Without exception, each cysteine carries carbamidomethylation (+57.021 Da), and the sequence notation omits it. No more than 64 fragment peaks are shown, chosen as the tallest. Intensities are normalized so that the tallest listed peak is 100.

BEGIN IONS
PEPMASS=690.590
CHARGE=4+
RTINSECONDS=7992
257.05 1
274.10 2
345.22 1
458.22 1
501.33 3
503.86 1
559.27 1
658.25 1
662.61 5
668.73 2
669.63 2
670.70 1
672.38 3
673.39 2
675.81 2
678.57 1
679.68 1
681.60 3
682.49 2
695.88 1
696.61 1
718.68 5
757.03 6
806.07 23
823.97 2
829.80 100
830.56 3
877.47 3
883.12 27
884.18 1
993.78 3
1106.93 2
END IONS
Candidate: LCAFDFIEEEDRLDRYADLIQK, probability 90%
Backbone bonds with an ion: 6 of 21
Observed mass: 2758.331 Da
Matched peaks: 501.33 y4, 718.68 y17³⁺, 757.03 y18³⁺, 806.07 y19³⁺, 829.80 y20³⁺, 274.10 b2, 877.47 b14²⁺

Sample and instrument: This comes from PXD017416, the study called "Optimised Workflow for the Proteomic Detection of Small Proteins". The sample was prepared from Bacillus subtilis subsp. subtilis str. 168. The sample: strain: 168 trp+; material: cells; extract: Lys-C digest; method: LTQ Orbitrap Elite, CID. The method of fragmentation was CID. MS2 resolution: low (0.5 m/z tolerance).